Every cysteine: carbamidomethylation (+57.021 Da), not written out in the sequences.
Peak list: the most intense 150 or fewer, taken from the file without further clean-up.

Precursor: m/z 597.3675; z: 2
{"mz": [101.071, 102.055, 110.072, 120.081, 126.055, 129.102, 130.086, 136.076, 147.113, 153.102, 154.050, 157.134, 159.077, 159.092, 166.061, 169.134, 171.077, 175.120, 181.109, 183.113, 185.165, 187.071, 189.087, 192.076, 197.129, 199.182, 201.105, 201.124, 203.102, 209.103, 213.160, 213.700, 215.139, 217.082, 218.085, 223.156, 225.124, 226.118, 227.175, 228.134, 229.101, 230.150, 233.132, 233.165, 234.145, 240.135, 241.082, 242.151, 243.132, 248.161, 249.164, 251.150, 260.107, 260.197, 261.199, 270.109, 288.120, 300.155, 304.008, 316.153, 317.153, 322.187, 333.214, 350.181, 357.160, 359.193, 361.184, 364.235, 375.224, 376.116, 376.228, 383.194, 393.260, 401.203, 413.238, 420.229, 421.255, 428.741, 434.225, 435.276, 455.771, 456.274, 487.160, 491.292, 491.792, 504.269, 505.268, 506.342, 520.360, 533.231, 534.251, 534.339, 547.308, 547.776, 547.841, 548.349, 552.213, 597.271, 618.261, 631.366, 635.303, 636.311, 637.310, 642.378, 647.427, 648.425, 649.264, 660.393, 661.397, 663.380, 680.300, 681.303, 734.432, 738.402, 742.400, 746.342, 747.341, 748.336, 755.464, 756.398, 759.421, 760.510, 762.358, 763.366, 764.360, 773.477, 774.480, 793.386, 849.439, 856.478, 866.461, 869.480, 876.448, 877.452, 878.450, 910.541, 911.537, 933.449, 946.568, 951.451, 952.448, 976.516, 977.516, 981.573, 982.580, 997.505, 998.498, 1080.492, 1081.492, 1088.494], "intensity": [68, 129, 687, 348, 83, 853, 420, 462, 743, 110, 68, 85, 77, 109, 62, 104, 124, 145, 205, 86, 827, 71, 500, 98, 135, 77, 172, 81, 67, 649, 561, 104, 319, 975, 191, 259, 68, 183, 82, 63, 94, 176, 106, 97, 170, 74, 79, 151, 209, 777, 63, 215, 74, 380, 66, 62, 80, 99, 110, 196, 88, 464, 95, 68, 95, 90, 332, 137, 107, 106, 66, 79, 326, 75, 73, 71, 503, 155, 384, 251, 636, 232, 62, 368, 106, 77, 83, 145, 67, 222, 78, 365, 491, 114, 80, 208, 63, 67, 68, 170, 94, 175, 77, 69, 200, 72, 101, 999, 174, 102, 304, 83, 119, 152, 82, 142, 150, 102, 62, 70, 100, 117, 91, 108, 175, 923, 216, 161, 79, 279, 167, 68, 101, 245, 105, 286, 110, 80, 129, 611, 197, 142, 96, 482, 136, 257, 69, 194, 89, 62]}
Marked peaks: y(6) = 660.393; y(7) = 773.477; y(1)-H2O = 129.102; a(2) = 185.165; y(2) = 248.161; y(1) = 147.113; H immonium = 110.072; int AH = 209.103; y(8)^2 = 455.771; b(2) = 213.160; b(4) = 421.255; y(5) = 547.308; y(9) = 981.573; y(6)-NH3^2 = 322.187; y(1)-NH3 = 130.086; y(4) = 434.225; y(9)^2 = 491.292; b(5) = 534.339; a(4) = 393.260; y(8) = 910.541; int HI-CO = 223.156; y(8)^2 M+1 = 456.274; y(7) M+1 = 774.480; int HI = 251.150; int AH-CO = 181.109; b(6) = 647.427; y(2)-H2O = 230.150; y(6) M+1 = 661.397; a(5) = 506.342; int HIL = 364.235; y(9) M+1 = 982.580; E immonium = 102.055; b(9) = 946.568; b(7) = 760.510; y(8) M+1 = 911.537; y(9)^2 M+1 = 491.792; int LGE = 300.155; y(3)-H2O = 359.193; int IL = 227.175; int GET = 288.120; int IL-CO = 199.182; int GE-CO = 159.077; int LGET = 401.203; int LLGE = 413.238; b(6) M+1 = 648.425; int GE = 187.071; y(6)-H2O = 642.378; y(2) M+1 = 249.164; int GET-H2O = 270.109; y(7)-H2O = 755.464
Putative peptide: VLAHILLGETK
Estimated confidence: 99%
Chemical formula: C55H96N14O15
Calculated mass: 1192.7180 Da
Intensity explained: 51%
Bond coverage: 8 of 10
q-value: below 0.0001
Protein: ParB-like protein (HCBAA847_1390, A0AAI8MN72)
Organism: Helicobacter cinaedi
Observed mass: 1192.720 Da
Residues the ladder does not order: V1-L2, G8-E9

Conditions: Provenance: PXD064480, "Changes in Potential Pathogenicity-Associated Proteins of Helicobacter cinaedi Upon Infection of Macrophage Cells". Origin (species): Helicobacter cinaedi CCUG 18818 = ATCC BAA-847. Digestion: trypsin. Mass spectrometer: Q Exactive HF.